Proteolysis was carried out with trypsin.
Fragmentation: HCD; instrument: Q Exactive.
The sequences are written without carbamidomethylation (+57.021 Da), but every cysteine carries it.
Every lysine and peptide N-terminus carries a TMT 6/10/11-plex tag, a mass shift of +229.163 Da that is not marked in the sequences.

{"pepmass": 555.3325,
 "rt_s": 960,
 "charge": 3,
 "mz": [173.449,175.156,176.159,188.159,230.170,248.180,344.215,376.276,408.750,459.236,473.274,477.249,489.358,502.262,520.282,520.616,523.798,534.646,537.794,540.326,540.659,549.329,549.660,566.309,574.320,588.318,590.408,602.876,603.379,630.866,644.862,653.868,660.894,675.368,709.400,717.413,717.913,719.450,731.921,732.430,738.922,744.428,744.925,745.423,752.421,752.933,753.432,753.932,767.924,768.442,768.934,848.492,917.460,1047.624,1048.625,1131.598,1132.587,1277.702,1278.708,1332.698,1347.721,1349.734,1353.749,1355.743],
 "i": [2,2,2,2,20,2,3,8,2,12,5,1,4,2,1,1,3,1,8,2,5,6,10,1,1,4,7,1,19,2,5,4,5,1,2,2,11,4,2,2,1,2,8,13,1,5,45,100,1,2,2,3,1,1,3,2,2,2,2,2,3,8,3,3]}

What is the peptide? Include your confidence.
1) NDKEETLK (confidence 0.99)

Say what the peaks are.
  376.276 y1
  489.358 y2
  590.408 y3
  719.450 y4
  848.492 y5
  603.379 y6 2+
  660.894 y7 2+
  344.215 b1
  459.236 b2
  408.750 b3 2+
  473.274 b4 2+
  537.794 b5 2+
  588.318 b6 2+
  644.862 b7 2+
  549.329 prec-H2O 3+
  549.660 prec-NH3 3+
  230.170 whole tag

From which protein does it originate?
Divinyl chlorophyllide a 8-vinyl-reductase, chloroplastic (DVR, Q1H537), residues 124 to 131 (other genes whose proteins hold it: 1).

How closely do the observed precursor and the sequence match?
Taking 555.3326 as the calculated m/z, the error equals -0.2 ppm.